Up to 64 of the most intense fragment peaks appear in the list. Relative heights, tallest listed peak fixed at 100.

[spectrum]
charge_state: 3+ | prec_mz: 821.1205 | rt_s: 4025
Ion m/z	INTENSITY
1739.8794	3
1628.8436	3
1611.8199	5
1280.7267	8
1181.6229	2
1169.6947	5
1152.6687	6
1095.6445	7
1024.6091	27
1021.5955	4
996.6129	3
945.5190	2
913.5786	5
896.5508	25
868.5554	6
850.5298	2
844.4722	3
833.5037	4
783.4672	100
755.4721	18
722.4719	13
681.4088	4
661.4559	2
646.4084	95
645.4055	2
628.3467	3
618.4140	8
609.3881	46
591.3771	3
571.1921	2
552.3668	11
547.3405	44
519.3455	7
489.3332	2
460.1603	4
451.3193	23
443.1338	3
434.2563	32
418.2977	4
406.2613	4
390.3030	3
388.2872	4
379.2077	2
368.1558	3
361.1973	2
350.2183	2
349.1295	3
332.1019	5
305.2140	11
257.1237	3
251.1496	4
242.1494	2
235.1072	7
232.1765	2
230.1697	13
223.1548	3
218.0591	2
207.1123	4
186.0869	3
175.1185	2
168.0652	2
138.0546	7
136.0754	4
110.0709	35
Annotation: 451.3193 (y1), 552.3668 (y2), 609.3881 (y3), 722.4719 (y4), 850.5298 (y5), 1021.5955 (y7), 1181.6229 (y8), 434.2563 (b1), 547.3405 (b2), 646.4084 (b3), 783.4672 (b4), 896.5508 (b5), 1024.6091 (b6), 1095.6445 (b7), 1152.6687 (b8), 1280.7267 (b9), 1611.8199 (b12), 1739.8794 (b13), 591.3771 (y3-H2O), 833.5037 (y5-NH3), 406.2613 (a1), 519.3455 (a2), 618.4140 (a3), 755.4721 (a4), 868.5554 (a5), 996.6129 (a6), 186.0869 (GQ internal), 218.0591 (C[+57.0215]G internal), 223.1548 (HI-CO internal), 242.1494 (IQ internal), 251.1496 (HI internal), 257.1237 (QAG internal), 332.1019 (C[+57.0215]GN internal), 350.2183 (IVH internal), 379.2077 (HIQ internal), 460.1603 (QC[+57.0215]GN internal), 110.0709 (imm(H)), 305.2140 (intact tag)
First choice: [+304.2071]-EIVHIQAGQC[+57.0215]GNQIGTK[+304.2071]
Conf.: 99%
Lower-ranked matches: none found
Formula: C93[13C]14H179N27[15N]4O32S
Mass error: -0.3 ppm
Bonds covered: 15 of 16
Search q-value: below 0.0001

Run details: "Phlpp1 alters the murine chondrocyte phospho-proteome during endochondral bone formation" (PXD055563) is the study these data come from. The sample under study is from Mus musculus. Sample conditions: material: chondrocytes; extract: total protein (unenriched); fraction: 06. The peptides result from digestion with trypsin. Acquisition was done on Orbitrap Fusion Lumos.